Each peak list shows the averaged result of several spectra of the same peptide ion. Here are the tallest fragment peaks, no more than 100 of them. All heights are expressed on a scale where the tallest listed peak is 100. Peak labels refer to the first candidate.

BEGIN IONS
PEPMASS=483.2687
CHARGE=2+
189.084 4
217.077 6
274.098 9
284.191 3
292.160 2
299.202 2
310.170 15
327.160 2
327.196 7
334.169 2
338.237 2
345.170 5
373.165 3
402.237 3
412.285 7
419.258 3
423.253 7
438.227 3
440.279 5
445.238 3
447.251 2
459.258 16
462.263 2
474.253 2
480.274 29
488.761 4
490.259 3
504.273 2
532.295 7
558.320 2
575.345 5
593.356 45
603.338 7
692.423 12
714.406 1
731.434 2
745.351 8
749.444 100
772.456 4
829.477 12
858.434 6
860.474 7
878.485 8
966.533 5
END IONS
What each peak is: {"y2 +YK": 310.170, "y3 +L": 423.253, "y4 +G": 480.274, "y5 +L": 593.356, "y6 +V": 692.423, "y7 +G": 749.444, "y8 +E": 878.485, "b2 +SE": 217.077, "b3 +G": 274.098, "b4 +V": 373.165, "y2-H2O": 292.160, "y4-H2O": 462.263, "y8-H2O": 860.474, "a2": 189.084, "a4": 345.170, "precursor-H2O++": 474.253, "internal-LGL": 284.191, "internal-GVLG": 327.196, "internal-GLY": 334.169, "internal-LGLY": 447.251}
Top hit: SEGVLGLYK
Confidence: high
PTMs: none
Order not shown by the fragments: Y8-K9

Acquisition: Source species: Zea mays. Peptide fragmentation: CID.